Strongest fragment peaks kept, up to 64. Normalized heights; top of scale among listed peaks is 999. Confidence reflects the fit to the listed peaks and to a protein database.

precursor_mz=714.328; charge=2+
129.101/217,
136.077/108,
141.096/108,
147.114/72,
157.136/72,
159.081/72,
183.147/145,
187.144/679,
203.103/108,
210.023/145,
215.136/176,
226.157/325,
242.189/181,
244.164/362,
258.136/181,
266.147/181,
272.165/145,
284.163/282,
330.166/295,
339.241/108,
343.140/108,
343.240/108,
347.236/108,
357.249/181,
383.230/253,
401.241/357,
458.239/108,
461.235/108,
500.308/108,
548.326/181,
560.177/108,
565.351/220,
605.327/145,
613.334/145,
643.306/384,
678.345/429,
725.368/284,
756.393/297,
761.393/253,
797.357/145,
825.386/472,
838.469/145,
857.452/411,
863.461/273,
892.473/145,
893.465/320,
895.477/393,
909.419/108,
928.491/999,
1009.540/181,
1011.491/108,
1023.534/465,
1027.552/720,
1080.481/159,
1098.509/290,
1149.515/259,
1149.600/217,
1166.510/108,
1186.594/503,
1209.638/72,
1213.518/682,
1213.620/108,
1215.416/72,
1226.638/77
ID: TIDSWM(ox)STM(ox)VPK 0.99
Mods: oxidation on M6 and oxidation on M9
Elemental formula: C61H98N14O21S2
Matched intensity: 28%
Order not fixed by the main ion series: T1-I2, S4-W5, S7-M9
Identified fragments:
- y1-H2O, 129.101
- y1, 147.114
- a2, 187.144
- b2, 215.136
- y2-H2O, 226.157
- y2, 244.164
- b3, 330.166
- y3, 343.240
- y6, 678.345
- y7, 825.386
- y9-H2O, 1080.481
- y9, 1098.509
- y10, 1213.518

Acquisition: Derived from Sus scrofa domesticus. Sample conditions: material: spermatozoa. Digestion of the proteins employed trypsin. Measurements were performed with TripleTOF 5600 as the instrument.